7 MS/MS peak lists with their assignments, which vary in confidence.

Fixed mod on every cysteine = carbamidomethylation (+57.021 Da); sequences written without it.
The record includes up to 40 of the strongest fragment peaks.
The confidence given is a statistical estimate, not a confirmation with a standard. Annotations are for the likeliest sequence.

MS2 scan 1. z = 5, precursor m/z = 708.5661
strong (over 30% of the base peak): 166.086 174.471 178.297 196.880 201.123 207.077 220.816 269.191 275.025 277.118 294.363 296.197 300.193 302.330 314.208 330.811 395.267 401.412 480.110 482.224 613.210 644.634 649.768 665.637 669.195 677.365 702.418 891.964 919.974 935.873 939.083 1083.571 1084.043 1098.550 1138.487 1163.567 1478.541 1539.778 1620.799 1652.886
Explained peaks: 166.09 -> y1, 1163.57 -> y10, 677.37 -> b12(2+), 1539.78 -> b14, 1652.89 -> b15, 919.97 -> b17(2+), 1083.57 -> b20(2+), 277.12 -> y2-18, 300.19 -> internal-TVV
Match: RHKKQTGGQGQFGEIEGVIDPLPSDRNTVVEF
How sure: low

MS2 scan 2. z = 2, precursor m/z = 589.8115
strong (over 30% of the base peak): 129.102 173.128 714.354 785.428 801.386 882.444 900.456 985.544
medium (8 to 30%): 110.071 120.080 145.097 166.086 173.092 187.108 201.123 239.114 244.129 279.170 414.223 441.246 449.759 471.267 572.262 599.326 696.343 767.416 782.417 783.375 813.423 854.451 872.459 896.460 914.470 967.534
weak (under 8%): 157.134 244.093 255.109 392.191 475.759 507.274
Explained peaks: 166.09 -> y1, 279.17 -> y2, 471.27 -> b4, 599.33 -> b5, 714.35 -> b6, 813.42 -> b7, 900.46 -> b8, 507.27 -> b9(2+), 255.11 -> b2-17, 696.34 -> b6-18, 882.44 -> b8-18, 785.43 -> a7, 872.46 -> a8, 120.08 -> imm F
Match: DRAKQDVSLF
How sure: high
Error: -0.6 ppm | Matched intensity: 47% | Bond coverage: 6 of 9 | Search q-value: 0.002

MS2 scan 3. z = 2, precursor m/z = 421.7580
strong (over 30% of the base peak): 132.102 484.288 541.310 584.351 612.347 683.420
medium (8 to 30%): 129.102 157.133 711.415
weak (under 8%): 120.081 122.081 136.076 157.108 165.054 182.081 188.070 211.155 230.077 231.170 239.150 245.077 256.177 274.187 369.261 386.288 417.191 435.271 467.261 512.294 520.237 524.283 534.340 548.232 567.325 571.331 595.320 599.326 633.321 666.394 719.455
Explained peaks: 132.10 -> y1, 231.17 -> y2, 256.18 -> b2, 369.26 -> b3, 484.29 -> b4, 541.31 -> b5, 612.35 -> b6, 711.42 -> b7, 239.15 -> b2-17, 467.26 -> b4-17, 524.28 -> b5-17, 595.32 -> b6-17, 584.35 -> a6, 683.42 -> a7
Match: RVLDGAVL
How sure: high
Error: -0.8 ppm | Matched intensity: 78% | Bond coverage: 6 of 7 | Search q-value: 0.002

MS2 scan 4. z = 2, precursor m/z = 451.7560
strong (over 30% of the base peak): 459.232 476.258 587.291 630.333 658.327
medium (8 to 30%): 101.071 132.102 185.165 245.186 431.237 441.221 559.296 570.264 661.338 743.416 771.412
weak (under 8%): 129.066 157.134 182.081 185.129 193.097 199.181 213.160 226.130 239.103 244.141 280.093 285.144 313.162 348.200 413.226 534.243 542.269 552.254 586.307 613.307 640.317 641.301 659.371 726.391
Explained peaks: 132.10 -> y1, 245.19 -> y2, 659.37 -> y6, 244.14 -> b2, 459.23 -> b4, 587.29 -> b5, 658.33 -> b6, 771.41 -> b7, 226.13 -> b2-18, 313.16 -> b3-18, 441.22 -> b4-18, 570.26 -> b5-17, 285.14 -> b5-18(2+), 640.32 -> b6-18, 641.30 -> b6-17, 431.24 -> a4, 559.30 -> a5, 630.33 -> a6, 743.42 -> a7, 157.13 -> internal-AL-28, 185.13 -> internal-AL, 101.07 -> imm Q
Match: RSSQQALL
How sure: fairly high
Error: -0.8 ppm | Matched intensity: 80% | Bond coverage: 5 of 7 | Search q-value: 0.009

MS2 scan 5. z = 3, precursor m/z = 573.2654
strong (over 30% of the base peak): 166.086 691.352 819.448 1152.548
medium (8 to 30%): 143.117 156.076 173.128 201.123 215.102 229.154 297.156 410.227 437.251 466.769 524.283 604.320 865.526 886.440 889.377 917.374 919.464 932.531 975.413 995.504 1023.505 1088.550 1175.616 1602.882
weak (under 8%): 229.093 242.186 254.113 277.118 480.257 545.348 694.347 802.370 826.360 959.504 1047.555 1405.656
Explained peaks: 166.09 -> y1, 886.44 -> b8, 1023.51 -> b9, 1152.55 -> b10, 277.12 -> y2-18, 959.50 -> b9-64, 1088.55 -> b10-64, 1405.66 -> b13-18, 995.50 -> a9
Match: RPPM[Oxidation]ITSSHEPSSEF
How sure: fairly high
Error: -2.0 ppm | Matched intensity: 24% | Bond coverage: 4 of 14 | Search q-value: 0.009

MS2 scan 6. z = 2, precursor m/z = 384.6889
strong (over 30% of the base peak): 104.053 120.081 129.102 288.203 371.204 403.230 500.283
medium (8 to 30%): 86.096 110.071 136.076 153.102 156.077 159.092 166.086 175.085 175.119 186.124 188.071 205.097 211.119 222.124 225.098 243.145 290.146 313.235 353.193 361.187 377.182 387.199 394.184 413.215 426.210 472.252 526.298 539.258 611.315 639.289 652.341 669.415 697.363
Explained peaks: nothing assigned
Match: unknown

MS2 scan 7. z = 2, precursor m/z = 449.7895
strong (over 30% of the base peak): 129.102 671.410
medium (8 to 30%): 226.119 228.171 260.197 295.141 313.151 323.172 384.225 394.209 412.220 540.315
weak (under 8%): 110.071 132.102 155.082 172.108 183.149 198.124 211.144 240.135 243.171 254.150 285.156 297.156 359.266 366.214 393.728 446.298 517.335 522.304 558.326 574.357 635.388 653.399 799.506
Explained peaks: 132.10 -> y1, 260.20 -> y2, 359.27 -> y3, 446.30 -> y4, 517.34 -> y5, 574.36 -> y6, 671.41 -> y7, 799.51 -> y8, 228.17 -> b2, 540.32 -> b6, 243.17 -> y2-17, 653.40 -> y7-18, 211.14 -> b2-17, 522.30 -> b6-18, 226.12 -> internal-PGA, 313.15 -> internal-PGAS, 412.22 -> internal-PGASV
Match: VKPGASVKL
How sure: low
Alternatives: VKPGASVKI - low

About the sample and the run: Species sampled: Caenorhabditis elegans. Enzymatic digestion was performed using chymotrypsin.